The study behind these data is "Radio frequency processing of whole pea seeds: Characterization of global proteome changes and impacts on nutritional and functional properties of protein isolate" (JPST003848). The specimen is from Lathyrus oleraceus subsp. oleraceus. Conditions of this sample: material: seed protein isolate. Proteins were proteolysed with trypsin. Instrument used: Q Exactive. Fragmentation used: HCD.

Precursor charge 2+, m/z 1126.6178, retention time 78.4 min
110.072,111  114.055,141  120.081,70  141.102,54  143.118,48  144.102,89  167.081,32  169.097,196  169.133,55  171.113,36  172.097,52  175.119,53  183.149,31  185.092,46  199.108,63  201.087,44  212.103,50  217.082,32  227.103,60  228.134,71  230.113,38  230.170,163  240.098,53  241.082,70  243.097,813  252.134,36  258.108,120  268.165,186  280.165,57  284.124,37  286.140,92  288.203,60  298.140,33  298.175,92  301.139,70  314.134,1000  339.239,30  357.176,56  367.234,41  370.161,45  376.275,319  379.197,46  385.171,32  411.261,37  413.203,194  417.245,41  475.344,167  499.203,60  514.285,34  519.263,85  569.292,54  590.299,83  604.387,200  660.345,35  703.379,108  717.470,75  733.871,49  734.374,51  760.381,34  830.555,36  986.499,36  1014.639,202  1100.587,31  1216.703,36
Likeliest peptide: (+42.01)-AEAVQEPAVVSDPSLIEVK(+229.16)
Match probability: 0.99
Formula: C97[13C]4H167N22[15N]O34; Precursor mass error: +2.7 ppm; Matched intensity: 75%; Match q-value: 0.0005; From protein: Ribosomal protein S5 (KIW84_054908, A0A9D4WUB2); Measured neutral mass: 2251.221 Da; Order not fixed by the main ion series: Q5-V10, S11-D12, P13-S14
Assignments: y1 at 376.275, y2 at 475.344, y3 at 604.387, y4 at 717.470, y5 at 830.555, y7 at 1014.639, y9 at 1216.703, b1 at 114.055, b2 at 243.097, b3 at 314.134, b4 at 413.203, a3 at 286.140, internal-PA-CO at 141.102, internal-AV-CO at 143.118, internal-PS-H2O at 167.081, internal-PA at 169.097, internal-AV at 171.113, internal-PS at 185.092, internal-EP-CO at 199.108, internal-EA at 201.087, internal-EP at 227.103, internal-VQ at 228.134, internal-QE-CO at 230.113, internal-QE-H2O at 240.098, internal-QE at 258.108, internal-PAV at 268.165, internal-PSL-H2O at 280.165, internal-EPA at 298.140, internal-PSL at 298.175, internal-VQE at 357.176, internal-PAVV at 367.234, internal-PSLI at 411.261, internal-PAVVSD at 569.292, cleaved tag at 230.170